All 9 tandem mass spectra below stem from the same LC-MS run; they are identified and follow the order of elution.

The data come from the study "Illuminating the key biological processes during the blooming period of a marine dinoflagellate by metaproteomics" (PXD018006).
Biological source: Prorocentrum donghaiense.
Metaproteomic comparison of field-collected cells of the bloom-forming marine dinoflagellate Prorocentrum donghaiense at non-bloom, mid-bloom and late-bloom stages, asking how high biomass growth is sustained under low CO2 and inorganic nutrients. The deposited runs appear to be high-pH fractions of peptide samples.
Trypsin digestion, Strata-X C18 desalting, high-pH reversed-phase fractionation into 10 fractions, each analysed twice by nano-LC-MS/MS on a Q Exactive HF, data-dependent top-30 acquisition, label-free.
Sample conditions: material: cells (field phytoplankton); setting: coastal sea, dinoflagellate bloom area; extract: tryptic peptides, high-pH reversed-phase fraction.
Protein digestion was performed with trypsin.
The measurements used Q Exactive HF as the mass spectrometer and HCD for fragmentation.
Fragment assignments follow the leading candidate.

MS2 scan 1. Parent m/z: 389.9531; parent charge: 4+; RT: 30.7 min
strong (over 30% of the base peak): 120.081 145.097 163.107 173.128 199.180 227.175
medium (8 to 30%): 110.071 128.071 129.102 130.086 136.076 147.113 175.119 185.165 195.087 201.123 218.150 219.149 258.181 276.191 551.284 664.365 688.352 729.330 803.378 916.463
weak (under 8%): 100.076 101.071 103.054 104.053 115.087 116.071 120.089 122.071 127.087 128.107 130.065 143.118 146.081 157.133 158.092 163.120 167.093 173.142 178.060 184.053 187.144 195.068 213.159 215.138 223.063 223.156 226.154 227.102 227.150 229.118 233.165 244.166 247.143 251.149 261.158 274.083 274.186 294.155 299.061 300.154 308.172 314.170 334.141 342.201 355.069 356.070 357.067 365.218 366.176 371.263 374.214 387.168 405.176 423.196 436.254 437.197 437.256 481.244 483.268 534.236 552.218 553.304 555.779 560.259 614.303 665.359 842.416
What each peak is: [(175.119, "y1 +R"), (274.186, "y2 +V"), (688.352, "y5 +HNY"), (803.378, "y6 +D"), (916.463, "y7 +L"), (555.779, "y9++ +GH"), (201.123, "b2 +SL"), (158.092, "y1-NH3"), (173.128, "a2"), (294.155, "internal VGH"), (308.172, "internal GHL"), (366.176, "internal HLD"), (423.196, "internal GHLD"), (110.071, "imm H"), (120.081, "imm F"), (136.076, "imm Y")]
Proposed peptide: SLFVGHLDHNYVR (0.99)
Monoisotopic mass: 1555.7896 Da
Precursor error: -4.0 ppm

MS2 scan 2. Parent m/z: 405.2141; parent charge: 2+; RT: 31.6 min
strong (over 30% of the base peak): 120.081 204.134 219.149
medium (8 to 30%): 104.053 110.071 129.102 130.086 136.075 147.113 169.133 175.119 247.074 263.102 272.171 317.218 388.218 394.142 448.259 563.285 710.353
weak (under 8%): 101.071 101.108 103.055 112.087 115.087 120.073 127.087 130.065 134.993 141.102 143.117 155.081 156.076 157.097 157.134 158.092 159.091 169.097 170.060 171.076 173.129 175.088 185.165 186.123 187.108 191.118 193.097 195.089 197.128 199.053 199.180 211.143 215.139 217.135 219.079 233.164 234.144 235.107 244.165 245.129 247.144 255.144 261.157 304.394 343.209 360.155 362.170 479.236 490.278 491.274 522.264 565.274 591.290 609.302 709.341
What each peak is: [(147.113, "y1 +K"), (204.134, "y2 +G"), (317.218, "y3 +I"), (448.259, "y4 +M"), (563.285, "y5 +D"), (710.353, "y6 +F"), (247.144, "b2 +VF"), (362.170, "b3 +D"), (129.102, "y1-H2O"), (130.086, "y1-NH3"), (186.123, "y2-H2O"), (187.108, "y2-NH3"), (219.149, "a2"), (217.135, "internal MI-CO"), (219.079, "internal DM-CO"), (235.107, "internal FD-CO"), (245.129, "internal MI"), (247.074, "internal DM"), (263.102, "internal FD"), (360.155, "internal DMI"), (394.142, "internal FDM"), (101.108, "imm K"), (104.053, "imm M"), (120.081, "imm F")]
Proposed peptide: VFDMIGK (0.99)
Monoisotopic mass: 808.4153 Da
Precursor error: -2.1 ppm

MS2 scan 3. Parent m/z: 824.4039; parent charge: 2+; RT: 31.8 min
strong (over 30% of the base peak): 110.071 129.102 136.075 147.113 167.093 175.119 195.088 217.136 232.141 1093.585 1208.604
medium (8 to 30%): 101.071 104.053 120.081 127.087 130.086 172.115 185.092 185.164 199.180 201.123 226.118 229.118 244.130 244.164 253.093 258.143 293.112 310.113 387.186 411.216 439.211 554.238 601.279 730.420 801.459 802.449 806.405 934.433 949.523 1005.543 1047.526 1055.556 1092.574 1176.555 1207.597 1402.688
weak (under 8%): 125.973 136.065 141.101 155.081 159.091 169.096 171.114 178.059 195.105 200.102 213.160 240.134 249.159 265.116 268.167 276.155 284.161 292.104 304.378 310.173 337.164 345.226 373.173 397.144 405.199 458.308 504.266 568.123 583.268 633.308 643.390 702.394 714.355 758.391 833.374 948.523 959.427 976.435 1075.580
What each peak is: [(147.113, "y1 +K"), (276.155, "y2 +E"), (405.199, "y3 +E"), (504.266, "y4 +V"), (633.308, "y5 +E"), (833.374, "y7 +EA"), (934.433, "y8 +T"), (1047.526, "y9 +I"), (1176.555, "y10 +E"), (229.118, "b2 +DL"), (601.279, "b5 +DKE"), (714.355, "b6 +I"), (129.102, "y1-H2O"), (130.086, "y1-NH3"), (258.143, "y2-H2O"), (387.186, "y3-H2O"), (583.268, "b5-H2O"), (201.123, "a2")]
Proposed peptide: DLDKEITEAEVEEK (0.99)
Monoisotopic mass: 1646.7887 Da
Precursor error: +2.8 ppm

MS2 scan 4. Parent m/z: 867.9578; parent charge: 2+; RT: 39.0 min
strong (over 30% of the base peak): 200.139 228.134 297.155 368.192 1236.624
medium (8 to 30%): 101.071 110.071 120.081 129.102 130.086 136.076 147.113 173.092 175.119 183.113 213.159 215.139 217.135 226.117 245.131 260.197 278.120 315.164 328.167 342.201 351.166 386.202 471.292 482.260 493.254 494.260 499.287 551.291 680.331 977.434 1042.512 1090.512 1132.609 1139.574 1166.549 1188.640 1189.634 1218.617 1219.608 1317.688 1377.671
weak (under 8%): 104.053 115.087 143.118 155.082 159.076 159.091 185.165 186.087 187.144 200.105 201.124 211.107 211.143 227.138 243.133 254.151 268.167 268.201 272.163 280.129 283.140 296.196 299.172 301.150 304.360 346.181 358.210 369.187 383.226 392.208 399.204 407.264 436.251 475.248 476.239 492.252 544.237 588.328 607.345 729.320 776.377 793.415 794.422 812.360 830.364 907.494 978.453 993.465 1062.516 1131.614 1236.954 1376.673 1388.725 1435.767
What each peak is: [(147.113, "y1 +K"), (260.197, "y2 +I"), (407.264, "y3 +F"), (493.254, "y8++"), (1139.574, "y10 +PG"), (1236.624, "y11 +P"), (228.134, "b2 +NL"), (315.164, "b3 +S"), (386.202, "b4 +A"), (499.287, "b5 +L"), (1042.512, "b10"), (129.102, "y1-H2O"), (130.086, "y1-NH3"), (1218.617, "y11-H2O"), (1219.608, "y11-NH3"), (211.107, "b2-NH3"), (297.155, "b3-H2O"), (368.192, "b4-H2O"), (482.260, "b5-NH3"), (200.139, "a2"), (358.210, "a4"), (471.292, "a5"), (155.082, "internal PG"), (159.076, "internal SA"), (173.092, "internal AT"), (183.113, "internal LS-H2O"), (186.087, "internal NA"), (201.124, "internal LS"), (211.143, "internal LP"), (544.237, "internal PPGYE"), (120.081, "imm F"), (136.076, "imm Y")]
Proposed peptide: NLSALPPGYENATFIK (0.99)
Monoisotopic mass: 1733.8988 Da
Precursor error: +1.3 ppm

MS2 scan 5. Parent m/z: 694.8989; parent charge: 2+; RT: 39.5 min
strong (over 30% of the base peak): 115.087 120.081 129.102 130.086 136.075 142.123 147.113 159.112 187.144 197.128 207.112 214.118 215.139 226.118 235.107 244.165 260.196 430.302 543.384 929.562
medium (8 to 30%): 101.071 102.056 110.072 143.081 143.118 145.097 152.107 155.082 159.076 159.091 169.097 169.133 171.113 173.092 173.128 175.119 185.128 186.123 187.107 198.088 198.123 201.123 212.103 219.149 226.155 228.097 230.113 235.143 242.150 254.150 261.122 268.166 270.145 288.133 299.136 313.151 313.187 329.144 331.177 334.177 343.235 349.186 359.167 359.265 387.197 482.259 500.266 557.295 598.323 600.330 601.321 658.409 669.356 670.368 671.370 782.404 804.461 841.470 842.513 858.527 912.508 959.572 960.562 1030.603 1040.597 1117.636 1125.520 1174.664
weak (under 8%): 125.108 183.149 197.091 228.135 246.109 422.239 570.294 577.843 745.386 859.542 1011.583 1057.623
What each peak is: [(147.113, "y1 +K"), (260.196, "y2 +L"), (359.265, "y3 +V"), (430.302, "y4 +A"), (543.384, "y5 +L"), (658.409, "y6 +D"), (858.527, "y8 +SL"), (959.572, "y9 +T"), (1030.603, "y10 +A"), (1117.636, "y11 +S"), (1174.664, "y12 +G"), (215.139, "b2 +LT"), (129.102, "y1-H2O"), (130.086, "y1-NH3"), (197.128, "b2-H2O"), (254.150, "b3-H2O"), (187.144, "a2"), (244.165, "a3"), (228.097, "internal TGS-H2O"), (246.109, "internal TGS")]
Proposed peptide: LTGSATSLDLAVLK (0.90)
Monoisotopic mass: 1387.7922 Da
Precursor error: -6.5 ppm

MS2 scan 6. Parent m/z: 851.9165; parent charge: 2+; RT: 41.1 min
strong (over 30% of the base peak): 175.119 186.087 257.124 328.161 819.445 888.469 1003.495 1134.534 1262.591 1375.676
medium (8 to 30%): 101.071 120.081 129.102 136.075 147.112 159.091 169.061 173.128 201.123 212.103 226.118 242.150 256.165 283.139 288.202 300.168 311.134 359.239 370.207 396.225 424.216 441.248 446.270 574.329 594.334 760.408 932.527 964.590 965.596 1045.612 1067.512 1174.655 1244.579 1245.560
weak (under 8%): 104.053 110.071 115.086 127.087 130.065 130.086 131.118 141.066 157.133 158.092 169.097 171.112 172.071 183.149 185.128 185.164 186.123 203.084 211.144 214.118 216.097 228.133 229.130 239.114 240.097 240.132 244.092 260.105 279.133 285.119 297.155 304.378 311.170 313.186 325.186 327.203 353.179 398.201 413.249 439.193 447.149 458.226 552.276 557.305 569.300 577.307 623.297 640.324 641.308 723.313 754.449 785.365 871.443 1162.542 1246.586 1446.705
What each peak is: [(175.119, "y1 +R"), (288.202, "y2 +L"), (359.239, "y3 +A"), (446.270, "y4 +S"), (574.329, "y5 +Q"), (760.408, "y6 +W"), (888.469, "y7 +Q"), (1003.495, "y8 +D"), (1134.534, "y9 +M"), (1262.591, "y10 +Q"), (1375.676, "y11 +L"), (1446.705, "y12 +A"), (186.087, "b2 +AN"), (257.124, "b3 +A"), (328.161, "b4 +A"), (441.248, "b5 +L"), (569.300, "b6 +Q"), (557.305, "y5-NH3"), (871.443, "y7-NH3"), (1244.579, "y10-H2O"), (1245.560, "y10-NH3"), (169.061, "b2-NH3"), (239.114, "b3-H2O"), (240.097, "b3-NH3"), (311.134, "b4-NH3"), (424.216, "b5-NH3"), (552.276, "b6-NH3"), (158.092, "a2"), (229.130, "a3"), (300.168, "a4"), (413.249, "a5"), (157.133, "internal AL-CO"), (185.128, "internal AL"), (216.097, "internal QS"), (242.150, "internal LQ"), (244.092, "internal DQ"), (256.165, "internal AAL"), (260.105, "internal QM"), (313.186, "internal ALQ"), (370.207, "internal NAAL"), (101.071, "imm Q"), (104.053, "imm M"), (159.091, "imm W")]
Proposed peptide: ANAALQMDQWQSALR (0.99)
Monoisotopic mass: 1701.8257 Da
Precursor error: -4.2 ppm

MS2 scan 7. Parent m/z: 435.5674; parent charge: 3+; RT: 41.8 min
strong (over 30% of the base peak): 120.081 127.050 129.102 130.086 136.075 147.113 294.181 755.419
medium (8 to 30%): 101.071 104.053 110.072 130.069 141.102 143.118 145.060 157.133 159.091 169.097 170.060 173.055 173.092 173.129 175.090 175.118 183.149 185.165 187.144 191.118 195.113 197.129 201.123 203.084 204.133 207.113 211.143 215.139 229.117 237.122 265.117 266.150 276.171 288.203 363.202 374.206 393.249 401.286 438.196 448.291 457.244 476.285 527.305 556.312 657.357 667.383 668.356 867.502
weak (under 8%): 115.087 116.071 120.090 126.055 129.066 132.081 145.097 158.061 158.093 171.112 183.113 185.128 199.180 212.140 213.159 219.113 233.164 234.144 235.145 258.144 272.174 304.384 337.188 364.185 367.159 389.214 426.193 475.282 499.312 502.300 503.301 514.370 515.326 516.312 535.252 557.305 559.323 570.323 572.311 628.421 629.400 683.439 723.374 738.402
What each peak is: [(147.113, "y1 +K"), (294.181, "y2 +F"), (393.249, "y3 +V"), (197.129, "y3++"), (556.312, "y4 +Y"), (657.357, "y5 +T"), (867.502, "y7 +PI"), (173.055, "b2 +GD"), (367.159, "b4 +PP"), (438.196, "b5 +A"), (535.252, "b6 +P"), (129.102, "y1-H2O"), (130.086, "y1-NH3"), (276.171, "y2-H2O"), (145.060, "a2"), (266.150, "internal PPA"), (363.202, "internal PPAP"), (364.185, "internal TYV"), (476.285, "internal PPAPI"), (120.081, "imm F"), (136.075, "imm Y")]
Proposed peptide: GDPPAPITYVFK (0.99)
Monoisotopic mass: 1303.6812 Da
Precursor error: -0.7 ppm

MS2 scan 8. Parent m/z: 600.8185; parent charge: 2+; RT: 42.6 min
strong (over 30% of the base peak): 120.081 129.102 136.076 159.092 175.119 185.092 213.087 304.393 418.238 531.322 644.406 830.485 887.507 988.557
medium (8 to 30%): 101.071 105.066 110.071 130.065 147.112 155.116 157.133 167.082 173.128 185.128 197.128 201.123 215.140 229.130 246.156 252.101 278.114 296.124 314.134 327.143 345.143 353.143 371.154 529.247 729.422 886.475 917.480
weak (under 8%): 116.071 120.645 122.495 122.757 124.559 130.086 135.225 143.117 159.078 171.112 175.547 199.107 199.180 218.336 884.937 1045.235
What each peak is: [(175.119, "y1 +R"), (246.156, "y2 +A"), (418.238, "y4 +AT"), (531.322, "y5 +I"), (644.406, "y6 +L"), (830.485, "y7 +W"), (887.507, "y8 +G"), (988.557, "y9 +T"), (213.087, "b2 +DP"), (314.134, "b3 +T"), (371.154, "b4 +G"), (229.130, "y2-NH3"), (296.124, "b3-H2O"), (353.143, "b4-H2O"), (185.092, "a2"), (157.133, "internal IA-CO"), (171.112, "internal PT-CO"), (185.128, "internal IA"), (199.107, "internal PT"), (159.092, "imm W")]
Proposed peptide: DPTGWLIATAR (0.90)
Monoisotopic mass: 1199.6299 Da
Precursor error: -6.2 ppm

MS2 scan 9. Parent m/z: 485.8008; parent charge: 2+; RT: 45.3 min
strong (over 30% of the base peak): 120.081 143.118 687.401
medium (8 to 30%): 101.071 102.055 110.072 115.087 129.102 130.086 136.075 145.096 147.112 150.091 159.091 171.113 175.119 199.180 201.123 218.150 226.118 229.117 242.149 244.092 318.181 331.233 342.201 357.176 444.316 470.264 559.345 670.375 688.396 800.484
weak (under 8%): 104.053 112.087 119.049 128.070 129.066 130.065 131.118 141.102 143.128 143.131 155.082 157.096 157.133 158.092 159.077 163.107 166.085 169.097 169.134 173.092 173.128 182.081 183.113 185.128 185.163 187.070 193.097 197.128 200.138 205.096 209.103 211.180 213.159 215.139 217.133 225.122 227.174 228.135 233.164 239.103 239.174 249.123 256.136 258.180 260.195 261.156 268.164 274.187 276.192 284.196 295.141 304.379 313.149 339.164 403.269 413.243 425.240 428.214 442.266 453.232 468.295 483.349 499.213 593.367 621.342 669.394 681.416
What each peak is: [(147.112, "y1 +K"), (218.150, "y2 +A"), (331.233, "y3 +I"), (444.316, "y4 +L"), (559.345, "y5 +D"), (687.401, "y6 +Q"), (800.484, "y7 +I"), (171.113, "b2 +GL"), (284.196, "b3 +I"), (129.102, "y1-H2O"), (130.086, "y1-NH3"), (200.138, "y2-H2O"), (201.123, "y2-NH3"), (669.394, "y6-H2O"), (670.375, "y6-NH3"), (143.118, "a2"), (342.201, "internal DLI"), (357.176, "internal IQD"), (101.071, "imm Q")]
Proposed peptide: GLIQDLIAK (0.99)
Monoisotopic mass: 969.5859 Da
Precursor error: +1.2 ppm